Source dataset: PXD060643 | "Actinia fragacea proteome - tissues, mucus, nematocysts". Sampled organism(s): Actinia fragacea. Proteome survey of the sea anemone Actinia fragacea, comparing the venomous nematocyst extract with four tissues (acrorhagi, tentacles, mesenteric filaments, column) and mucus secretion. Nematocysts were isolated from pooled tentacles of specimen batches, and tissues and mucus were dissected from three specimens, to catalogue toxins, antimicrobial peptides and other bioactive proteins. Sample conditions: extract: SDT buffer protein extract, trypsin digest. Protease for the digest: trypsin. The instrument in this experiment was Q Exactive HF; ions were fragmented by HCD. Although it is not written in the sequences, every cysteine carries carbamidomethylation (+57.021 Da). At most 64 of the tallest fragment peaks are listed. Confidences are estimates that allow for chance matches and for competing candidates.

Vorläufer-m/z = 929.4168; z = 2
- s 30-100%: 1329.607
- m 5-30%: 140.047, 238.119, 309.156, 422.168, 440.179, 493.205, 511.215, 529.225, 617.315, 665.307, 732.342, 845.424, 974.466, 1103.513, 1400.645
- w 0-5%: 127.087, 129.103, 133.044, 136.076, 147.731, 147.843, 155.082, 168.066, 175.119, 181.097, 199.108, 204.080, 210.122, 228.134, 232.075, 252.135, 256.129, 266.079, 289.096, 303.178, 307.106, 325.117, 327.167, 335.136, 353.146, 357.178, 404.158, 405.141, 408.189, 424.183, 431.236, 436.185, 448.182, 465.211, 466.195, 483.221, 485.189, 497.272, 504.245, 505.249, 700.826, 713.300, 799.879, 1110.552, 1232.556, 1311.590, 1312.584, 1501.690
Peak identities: 175.119 [y1] | 303.178 [y2] | 431.236 [y3] | 617.315 [y4] | 732.342 [y5] | 845.424 [y6] | 974.466 [y7] | 1103.513 [y8] | 1232.556 [y9] | 1329.607 [y10] | 665.307 [y10^2] | 1400.645 [y11] | 700.826 [y11^2] | 1501.690 [y12] | 799.879 [y13^2] | 529.225 [b6] | 1311.590 [y10-H2O] | 1312.584 [y10-NH3] | 440.179 [b5-H2O] | 511.215 [b6-H2O] | 127.087 [GP-CO internal] | 155.082 [GP internal] | 181.097 [PT-H2O internal] | 199.108 [PT internal] | 238.119 [GPT-H2O internal] | 256.129 [GPT internal] | 327.167 [GPTA internal] | 485.189 [PEEE internal] | 713.300 [PEEEID internal]
Hits: {"SDGPTAPEEEIDWQQR": 0.99}
Precursor error: +0.7 ppm | Bond coverage: 13 of 15 | Protein: VWFA domain-containing protein (LOC116307829, A0A6P8J883) | Location: 220-235 | Precursor neutral mass: 1856.819 Da | Residues the ladder does not order: S1-G3